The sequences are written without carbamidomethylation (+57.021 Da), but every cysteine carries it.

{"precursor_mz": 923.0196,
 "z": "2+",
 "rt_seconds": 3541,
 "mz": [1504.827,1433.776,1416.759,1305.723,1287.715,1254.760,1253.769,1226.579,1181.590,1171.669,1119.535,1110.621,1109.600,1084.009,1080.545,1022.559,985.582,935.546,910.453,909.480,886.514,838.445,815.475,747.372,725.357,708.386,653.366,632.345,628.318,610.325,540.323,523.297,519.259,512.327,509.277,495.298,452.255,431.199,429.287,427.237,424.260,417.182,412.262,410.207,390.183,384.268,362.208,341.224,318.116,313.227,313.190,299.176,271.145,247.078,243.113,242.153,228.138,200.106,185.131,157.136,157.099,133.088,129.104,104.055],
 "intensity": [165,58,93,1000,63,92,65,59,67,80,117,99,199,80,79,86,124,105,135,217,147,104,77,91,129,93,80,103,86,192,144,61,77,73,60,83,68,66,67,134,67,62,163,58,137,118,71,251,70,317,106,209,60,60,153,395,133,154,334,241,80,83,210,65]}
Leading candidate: AIGVAQPVSIAIDTFGTGK (0.99)
Theoretical neutral mass: 1844.0044 Da
Precursor error: +11.0 ppm
Explained intensity: 65%
Backbone bonds with an ion: 13 of 18
Protein match: S-adenosylmethionine synthase (metK, A0AAW8RH45)
Assigned peaks:
1305.723,y13
242.153,b3
185.131,b2
313.227,a4
341.224,b4
157.136,a2
909.480,y9
129.104,y1-H2O
299.176,internal VAQ
1109.600,y11
610.325,y6
1504.827,y15
412.262,b5
200.106,internal AQ
540.323,b6
228.138,internal GVA
725.357,y7
384.268,a5
838.445,y8
1416.759,y14-NH3
708.386,y14-H2O^2+
1022.559,y10
653.366,y13^2+
157.099,internal GV
512.327,a6
362.208,y4
1287.715,y13-H2O
523.297,b6-NH3
509.277,y5
1433.776,y14

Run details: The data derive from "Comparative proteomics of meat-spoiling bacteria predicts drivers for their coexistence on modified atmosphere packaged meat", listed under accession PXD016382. The sample: material: bacterial cells; medium: meat simulation medium; time: exponential growth phase. Peptides were generated by digestion with trypsin. Precursors were fragmented using HCD; instrument: Q Exactive HF-X.